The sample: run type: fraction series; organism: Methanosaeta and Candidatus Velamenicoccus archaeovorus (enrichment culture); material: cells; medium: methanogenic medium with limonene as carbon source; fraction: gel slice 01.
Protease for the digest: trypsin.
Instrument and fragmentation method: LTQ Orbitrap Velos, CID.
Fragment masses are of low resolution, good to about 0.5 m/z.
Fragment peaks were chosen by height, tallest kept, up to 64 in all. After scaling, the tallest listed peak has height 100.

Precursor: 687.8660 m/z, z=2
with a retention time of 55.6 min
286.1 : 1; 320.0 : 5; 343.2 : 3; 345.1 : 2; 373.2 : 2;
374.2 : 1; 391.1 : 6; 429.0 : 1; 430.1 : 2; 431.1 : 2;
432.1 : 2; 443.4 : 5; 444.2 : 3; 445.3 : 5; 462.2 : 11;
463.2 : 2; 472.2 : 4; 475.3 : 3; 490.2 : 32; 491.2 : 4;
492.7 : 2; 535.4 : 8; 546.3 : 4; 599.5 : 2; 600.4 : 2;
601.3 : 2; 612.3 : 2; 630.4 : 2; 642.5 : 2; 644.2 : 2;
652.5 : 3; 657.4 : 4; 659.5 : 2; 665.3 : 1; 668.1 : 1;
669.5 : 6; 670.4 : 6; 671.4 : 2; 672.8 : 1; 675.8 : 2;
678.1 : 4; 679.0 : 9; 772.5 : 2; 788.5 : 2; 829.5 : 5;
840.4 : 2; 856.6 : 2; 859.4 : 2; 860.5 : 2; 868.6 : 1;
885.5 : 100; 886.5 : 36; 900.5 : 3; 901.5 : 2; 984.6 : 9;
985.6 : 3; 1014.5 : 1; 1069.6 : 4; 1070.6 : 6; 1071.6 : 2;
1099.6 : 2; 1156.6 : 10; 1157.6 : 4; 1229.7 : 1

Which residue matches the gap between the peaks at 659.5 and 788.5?
Here the gap is 129.0, a match for glutamate (E) with its residue mass of 129.0.

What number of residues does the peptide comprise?
It has 13 residues.

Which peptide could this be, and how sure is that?
AFGDVPEIANTLK - confident, 99%

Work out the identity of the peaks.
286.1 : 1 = none; 320.0 : 5 = none; 343.2 : 3 = y3-H2O+; 345.1 : 2 = none; 373.2 : 2 = b4-H2O+;
374.2 : 1 = none; 391.1 : 6 = b4+; 429.0 : 1 = none; 430.1 : 2 = none; 431.1 : 2 = none;
432.1 : 2 = none; 443.4 : 5 = y8++; 444.2 : 3 = none; 445.3 : 5 = none; 462.2 : 11 = a5+;
463.2 : 2 = none; 472.2 : 4 = b5-H2O+; 475.3 : 3 = y4+; 490.2 : 32 = b5+; 491.2 : 4 = b5+ isotope;
492.7 : 2 = y9++; 535.4 : 8 = none; 546.3 : 4 = y5+; 599.5 : 2 = none; 600.4 : 2 = none;
601.3 : 2 = none; 612.3 : 2 = none; 630.4 : 2 = none; 642.5 : 2 = none; 644.2 : 2 = none;
652.5 : 3 = y12++; 657.4 : 4 = none; 659.5 : 2 = y6+; 665.3 : 1 = none; 668.1 : 1 = none;
669.5 : 6 = none; 670.4 : 6 = none; 671.4 : 2 = none; 672.8 : 1 = none; 675.8 : 2 = none;
678.1 : 4 = none; 679.0 : 9 = parent-H2O++; 772.5 : 2 = none; 788.5 : 2 = y7+; 829.5 : 5 = b8+;
840.4 : 2 = none; 856.6 : 2 = none; 859.4 : 2 = none; 860.5 : 2 = none; 868.6 : 1 = none;
885.5 : 100 = y8+; 886.5 : 36 = y8+ isotope; 900.5 : 3 = b9+; 901.5 : 2 = none; 984.6 : 9 = y9+;
985.6 : 3 = y9+ isotope; 1014.5 : 1 = none; 1069.6 : 4 = none; 1070.6 : 6 = none; 1071.6 : 2 = none;
1099.6 : 2 = none; 1156.6 : 10 = y11+; 1157.6 : 4 = y11+ isotope; 1229.7 : 1 = none

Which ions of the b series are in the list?
b4, b5, b8 and b9.

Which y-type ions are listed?
y4, y5, y6, y7, y8, y9, y11 and y12.